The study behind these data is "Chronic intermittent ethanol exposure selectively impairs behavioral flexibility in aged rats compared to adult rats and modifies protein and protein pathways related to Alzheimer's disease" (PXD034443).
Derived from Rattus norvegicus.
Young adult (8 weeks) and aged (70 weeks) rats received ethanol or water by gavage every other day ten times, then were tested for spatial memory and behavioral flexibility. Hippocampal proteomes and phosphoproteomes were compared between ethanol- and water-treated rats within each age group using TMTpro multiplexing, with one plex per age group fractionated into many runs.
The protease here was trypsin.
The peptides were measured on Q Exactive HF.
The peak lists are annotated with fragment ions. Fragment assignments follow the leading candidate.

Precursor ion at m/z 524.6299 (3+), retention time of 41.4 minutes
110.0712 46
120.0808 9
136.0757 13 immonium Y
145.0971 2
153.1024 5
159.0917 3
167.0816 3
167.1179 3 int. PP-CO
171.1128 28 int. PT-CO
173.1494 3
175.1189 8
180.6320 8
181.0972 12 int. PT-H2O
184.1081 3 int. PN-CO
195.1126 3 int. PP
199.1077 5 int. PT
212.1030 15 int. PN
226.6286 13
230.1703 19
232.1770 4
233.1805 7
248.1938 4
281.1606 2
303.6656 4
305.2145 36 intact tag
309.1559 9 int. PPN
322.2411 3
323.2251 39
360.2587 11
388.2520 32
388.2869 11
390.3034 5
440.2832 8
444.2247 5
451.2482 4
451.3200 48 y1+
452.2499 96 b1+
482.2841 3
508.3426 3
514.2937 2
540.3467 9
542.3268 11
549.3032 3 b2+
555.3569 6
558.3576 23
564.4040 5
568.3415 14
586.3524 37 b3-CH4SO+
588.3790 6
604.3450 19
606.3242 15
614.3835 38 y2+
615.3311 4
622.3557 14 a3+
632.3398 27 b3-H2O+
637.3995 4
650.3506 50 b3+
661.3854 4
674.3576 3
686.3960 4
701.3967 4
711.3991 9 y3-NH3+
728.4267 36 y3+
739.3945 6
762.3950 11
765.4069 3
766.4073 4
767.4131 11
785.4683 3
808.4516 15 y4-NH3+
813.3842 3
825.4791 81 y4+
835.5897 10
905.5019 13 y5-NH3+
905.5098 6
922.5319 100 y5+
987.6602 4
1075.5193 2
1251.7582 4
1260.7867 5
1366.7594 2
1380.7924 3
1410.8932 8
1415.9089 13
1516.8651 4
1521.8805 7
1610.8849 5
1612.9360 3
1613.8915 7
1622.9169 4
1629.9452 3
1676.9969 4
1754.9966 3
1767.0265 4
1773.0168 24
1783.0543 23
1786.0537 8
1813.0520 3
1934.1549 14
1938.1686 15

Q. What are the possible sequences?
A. [+304.2071]-M[+15.9949]PTPPNYK[+304.2071]
Match confidence: 0.99